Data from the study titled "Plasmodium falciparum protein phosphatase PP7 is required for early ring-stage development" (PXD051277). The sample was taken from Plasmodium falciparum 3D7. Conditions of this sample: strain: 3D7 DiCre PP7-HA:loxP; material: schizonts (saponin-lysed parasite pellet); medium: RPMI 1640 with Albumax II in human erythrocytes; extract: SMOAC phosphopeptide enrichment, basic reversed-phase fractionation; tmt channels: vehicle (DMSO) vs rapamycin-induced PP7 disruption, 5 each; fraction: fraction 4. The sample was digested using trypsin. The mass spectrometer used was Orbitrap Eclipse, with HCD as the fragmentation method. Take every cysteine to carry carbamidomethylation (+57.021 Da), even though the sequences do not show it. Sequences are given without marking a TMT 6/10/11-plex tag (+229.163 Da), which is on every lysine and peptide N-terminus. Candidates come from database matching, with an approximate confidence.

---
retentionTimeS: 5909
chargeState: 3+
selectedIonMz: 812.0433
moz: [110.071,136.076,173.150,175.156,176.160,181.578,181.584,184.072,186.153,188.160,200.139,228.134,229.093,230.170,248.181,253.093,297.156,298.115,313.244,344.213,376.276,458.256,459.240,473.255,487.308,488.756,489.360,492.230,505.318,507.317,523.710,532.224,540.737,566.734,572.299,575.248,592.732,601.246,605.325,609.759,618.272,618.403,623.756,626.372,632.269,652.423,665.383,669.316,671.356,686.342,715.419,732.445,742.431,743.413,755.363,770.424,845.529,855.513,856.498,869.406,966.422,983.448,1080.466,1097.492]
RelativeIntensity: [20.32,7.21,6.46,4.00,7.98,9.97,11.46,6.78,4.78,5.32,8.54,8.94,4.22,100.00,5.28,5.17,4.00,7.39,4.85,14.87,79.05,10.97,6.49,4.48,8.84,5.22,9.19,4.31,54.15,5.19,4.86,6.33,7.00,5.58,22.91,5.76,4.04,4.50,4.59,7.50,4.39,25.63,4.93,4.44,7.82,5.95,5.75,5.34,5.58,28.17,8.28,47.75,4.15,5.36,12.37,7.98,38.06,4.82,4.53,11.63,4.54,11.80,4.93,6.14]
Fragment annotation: 376.28 y1, 505.32 y2, 618.40 y3, 732.45 y4, 845.53 y5, 344.21 b1, 458.26 b2, 572.30 b3, 686.34 b4, 487.31 y2-H2O, 715.42 y4-NH3, 669.32 b4-NH3, 755.36 b5-H3PO4, 869.41 b6-H3PO4, 983.45 b7-H3PO4, 1097.49 b8-H3PO4, 200.14 NI-CO internal, 228.13 NI internal, 229.09 NN internal, 230.17 tag ion
Suggested sequence: NNNNS[Phospho]NNNS[Phospho]NIINIEK (prob. 99%)
Formula: C87[13C]8H160N28[15N]2O40P2; Calculated mass: 2433.1092 Da; Share of listed intensity explained: 65%; Bond coverage: 9 of 15; From protein: GTPase-activating protein, putative (PF3D7_1405100, Q8IM43); Position in protein: 522-537; Species: Plasmodium falciparum; Residues the ladder does not order: S5-I11